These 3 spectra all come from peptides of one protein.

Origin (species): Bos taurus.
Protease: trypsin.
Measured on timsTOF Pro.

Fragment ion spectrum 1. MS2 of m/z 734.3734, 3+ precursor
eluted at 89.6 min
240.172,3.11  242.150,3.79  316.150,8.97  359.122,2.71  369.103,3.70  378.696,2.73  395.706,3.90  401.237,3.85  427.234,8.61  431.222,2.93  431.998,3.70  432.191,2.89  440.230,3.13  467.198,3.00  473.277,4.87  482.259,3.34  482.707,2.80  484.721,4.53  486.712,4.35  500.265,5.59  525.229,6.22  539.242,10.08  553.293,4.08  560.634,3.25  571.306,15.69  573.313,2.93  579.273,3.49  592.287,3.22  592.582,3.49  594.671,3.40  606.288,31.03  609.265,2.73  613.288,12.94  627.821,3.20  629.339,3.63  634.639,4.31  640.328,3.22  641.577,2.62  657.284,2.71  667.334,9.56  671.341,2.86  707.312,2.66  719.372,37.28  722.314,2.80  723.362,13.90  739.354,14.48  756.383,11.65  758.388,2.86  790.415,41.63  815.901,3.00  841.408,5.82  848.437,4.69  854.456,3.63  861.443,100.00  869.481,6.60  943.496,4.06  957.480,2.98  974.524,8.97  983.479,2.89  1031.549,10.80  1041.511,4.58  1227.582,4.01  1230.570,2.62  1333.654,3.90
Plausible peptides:
* SLDLAANALGDEGIAALC[Carbamidomethyl]EGLK - confident
Fragment matches:
240.172,3.11 [unassigned]  242.150,3.79 [int(ALG)]  316.150,8.97 [b3]  359.122,2.71 [unassigned]  369.103,3.70 [unassigned]  378.696,2.73 [unassigned]  395.706,3.90 [y7^2]  401.237,3.85 [unassigned]  427.234,8.61 [unassigned]  431.222,2.93 [y8^2]  431.998,3.70 [unassigned]  432.191,2.89 [unassigned]  440.230,3.13 [unassigned]  467.198,3.00 [unassigned]  473.277,4.87 [unassigned]  482.259,3.34 [b5-H2O]  482.707,2.80 [unassigned]  484.721,4.53 [unassigned]  486.712,4.35 [unassigned]  500.265,5.59 [b5]  525.229,6.22 [unassigned]  539.242,10.08 [unassigned]  553.293,4.08 [b6-H2O]  560.634,3.25 [unassigned]  571.306,15.69 [b6]  573.313,2.93 [unassigned]  579.273,3.49 [unassigned]  592.287,3.22 [unassigned]  592.582,3.49 [unassigned]  594.671,3.40 [unassigned]  606.288,31.03 [y5]  609.265,2.73 [unassigned]  613.288,12.94 [unassigned]  627.821,3.20 [unassigned]  629.339,3.63 [unassigned]  634.639,4.31 [unassigned]  640.328,3.22 [unassigned]  641.577,2.62 [unassigned]  657.284,2.71 [unassigned]  667.334,9.56 [b7-H2O]  671.341,2.86 [unassigned]  707.312,2.66 [unassigned]  719.372,37.28 [y6]  722.314,2.80 [unassigned]  723.362,13.90 [y14^2]  739.354,14.48 [b8-NH3]  756.383,11.65 [b8]  758.388,2.86 [unassigned]  790.415,41.63 [y7]  815.901,3.00 [y16^2]  841.408,5.82 [unassigned]  848.437,4.69 [unassigned]  854.456,3.63 [unassigned]  861.443,100.00 [y8]  869.481,6.60 [b9]  943.496,4.06 [y19^2]  957.480,2.98 [unassigned]  974.524,8.97 [y9]  983.479,2.89 [unassigned]  1031.549,10.80 [y10]  1041.511,4.58 [b11]  1227.582,4.01 [b13]  1230.570,2.62 [unassigned]  1333.654,3.90 [unassigned]

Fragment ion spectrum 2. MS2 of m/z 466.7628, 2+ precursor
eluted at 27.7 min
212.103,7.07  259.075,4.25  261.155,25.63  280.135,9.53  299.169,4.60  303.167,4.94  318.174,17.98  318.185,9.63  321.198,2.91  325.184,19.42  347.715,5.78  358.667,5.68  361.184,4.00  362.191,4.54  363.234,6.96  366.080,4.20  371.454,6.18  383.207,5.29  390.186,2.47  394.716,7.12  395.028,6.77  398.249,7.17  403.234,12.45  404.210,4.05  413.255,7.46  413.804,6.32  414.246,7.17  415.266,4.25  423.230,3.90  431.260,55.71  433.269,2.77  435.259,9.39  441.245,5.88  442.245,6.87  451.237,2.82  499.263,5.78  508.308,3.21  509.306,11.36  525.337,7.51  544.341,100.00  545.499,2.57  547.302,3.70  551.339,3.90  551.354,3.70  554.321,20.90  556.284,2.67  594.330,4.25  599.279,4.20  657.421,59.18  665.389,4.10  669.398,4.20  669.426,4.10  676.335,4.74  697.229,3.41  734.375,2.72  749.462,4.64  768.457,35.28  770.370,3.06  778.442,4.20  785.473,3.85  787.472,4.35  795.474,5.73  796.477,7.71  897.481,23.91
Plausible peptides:
* M[Oxidation]QLLLGGGK - confident
Fragment matches:
212.103,7.07 [b2-CH4SO]  259.075,4.25 [b2-NH3]  261.155,25.63 [y3]  280.135,9.53 [unassigned]  299.169,4.60 [unassigned]  303.167,4.94 [unassigned]  318.174,17.98 [y4]  318.185,9.63 [unassigned]  321.198,2.91 [unassigned]  325.184,19.42 [b3-CH4SO]  347.715,5.78 [unassigned]  358.667,5.68 [unassigned]  361.184,4.00 [a3]  362.191,4.54 [unassigned]  363.234,6.96 [unassigned]  366.080,4.20 [unassigned]  371.454,6.18 [unassigned]  383.207,5.29 [unassigned]  390.186,2.47 [unassigned]  394.716,7.12 [unassigned]  395.028,6.77 [unassigned]  398.249,7.17 [unassigned]  403.234,12.45 [unassigned]  404.210,4.05 [unassigned]  413.255,7.46 [unassigned]  413.804,6.32 [unassigned]  414.246,7.17 [unassigned]  415.266,4.25 [unassigned]  423.230,3.90 [unassigned]  431.260,55.71 [y5]  433.269,2.77 [unassigned]  435.259,9.39 [unassigned]  441.245,5.88 [unassigned]  442.245,6.87 [unassigned]  451.237,2.82 [unassigned]  499.263,5.78 [unassigned]  508.308,3.21 [unassigned]  509.306,11.36 [unassigned]  525.337,7.51 [unassigned]  544.341,100.00 [y6]  545.499,2.57 [unassigned]  547.302,3.70 [unassigned]  551.339,3.90 [unassigned]  551.354,3.70 [b5-CH4SO]  554.321,20.90 [unassigned]  556.284,2.67 [unassigned]  594.330,4.25 [unassigned]  599.279,4.20 [unassigned]  657.421,59.18 [y7]  665.389,4.10 [b7-CH4SO]  669.398,4.20 [unassigned]  669.426,4.10 [unassigned]  676.335,4.74 [unassigned]  697.229,3.41 [unassigned]  734.375,2.72 [unassigned]  749.462,4.64 [unassigned]  768.457,35.28 [y8-NH3]  770.370,3.06 [unassigned]  778.442,4.20 [unassigned]  785.473,3.85 [y8]  787.472,4.35 [unassigned]  795.474,5.73 [unassigned]  796.477,7.71 [unassigned]  897.481,23.91 [unassigned]

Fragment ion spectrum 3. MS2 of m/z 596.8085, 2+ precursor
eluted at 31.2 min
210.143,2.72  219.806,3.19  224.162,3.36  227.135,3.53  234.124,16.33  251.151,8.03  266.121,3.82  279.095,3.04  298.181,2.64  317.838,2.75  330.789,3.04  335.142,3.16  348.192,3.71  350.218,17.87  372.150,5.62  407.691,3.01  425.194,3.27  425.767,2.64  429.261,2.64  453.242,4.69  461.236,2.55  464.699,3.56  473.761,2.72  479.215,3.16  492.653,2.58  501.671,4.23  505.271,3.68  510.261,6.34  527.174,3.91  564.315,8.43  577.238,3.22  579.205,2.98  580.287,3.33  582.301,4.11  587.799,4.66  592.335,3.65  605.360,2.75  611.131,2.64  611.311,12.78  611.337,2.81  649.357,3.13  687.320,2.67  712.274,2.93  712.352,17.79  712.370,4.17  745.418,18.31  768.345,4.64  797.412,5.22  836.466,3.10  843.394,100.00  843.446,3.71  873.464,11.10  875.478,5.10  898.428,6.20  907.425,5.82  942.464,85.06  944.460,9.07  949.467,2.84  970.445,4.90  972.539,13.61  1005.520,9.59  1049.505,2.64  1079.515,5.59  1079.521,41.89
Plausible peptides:
* IHVMTTFSTR - confident
Fragment matches:
210.143,2.72 [unassigned]  219.806,3.19 [unassigned]  224.162,3.36 [unassigned]  227.135,3.53 [unassigned]  234.124,16.33 [unassigned]  251.151,8.03 [b2]  266.121,3.82 [unassigned]  279.095,3.04 [unassigned]  298.181,2.64 [unassigned]  317.838,2.75 [unassigned]  330.789,3.04 [unassigned]  335.142,3.16 [unassigned]  348.192,3.71 [unassigned]  350.218,17.87 [b3]  372.150,5.62 [unassigned]  407.691,3.01 [unassigned]  425.194,3.27 [unassigned]  425.767,2.64 [unassigned]  429.261,2.64 [unassigned]  453.242,4.69 [unassigned]  461.236,2.55 [unassigned]  464.699,3.56 [unassigned]  473.761,2.72 [unassigned]  479.215,3.16 [unassigned]  492.653,2.58 [unassigned]  501.671,4.23 [unassigned]  505.271,3.68 [unassigned]  510.261,6.34 [y4]  527.174,3.91 [unassigned]  564.315,8.43 [unassigned]  577.238,3.22 [unassigned]  579.205,2.98 [unassigned]  580.287,3.33 [unassigned]  582.301,4.11 [b5]  587.799,4.66 [parent-H2O^2]  592.335,3.65 [unassigned]  605.360,2.75 [unassigned]  611.131,2.64 [unassigned]  611.311,12.78 [y5]  611.337,2.81 [unassigned]  649.357,3.13 [unassigned]  687.320,2.67 [unassigned]  712.274,2.93 [unassigned]  712.352,17.79 [unassigned]  712.370,4.17 [y6]  745.418,18.31 [unassigned]  768.345,4.64 [unassigned]  797.412,5.22 [unassigned]  836.466,3.10 [unassigned]  843.394,100.00 [y7]  843.446,3.71 [unassigned]  873.464,11.10 [unassigned]  875.478,5.10 [unassigned]  898.428,6.20 [unassigned]  907.425,5.82 [unassigned]  942.464,85.06 [y8]  944.460,9.07 [unassigned]  949.467,2.84 [unassigned]  970.445,4.90 [unassigned]  972.539,13.61 [unassigned]  1005.520,9.59 [unassigned]  1049.505,2.64 [unassigned]  1079.515,5.59 [unassigned]  1079.521,41.89 [y9]

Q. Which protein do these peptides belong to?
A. NACHT, LRR and PYD domains-containing protein 5 (NLRP5, Q647I9).

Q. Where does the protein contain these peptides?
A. IHVMTTFSTR (136-145), MQLLLGGGK (339-347), SLDLAANALGDEGIAALCEGLK (968-989).

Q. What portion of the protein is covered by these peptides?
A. Coverage 4% (41/1098 residues).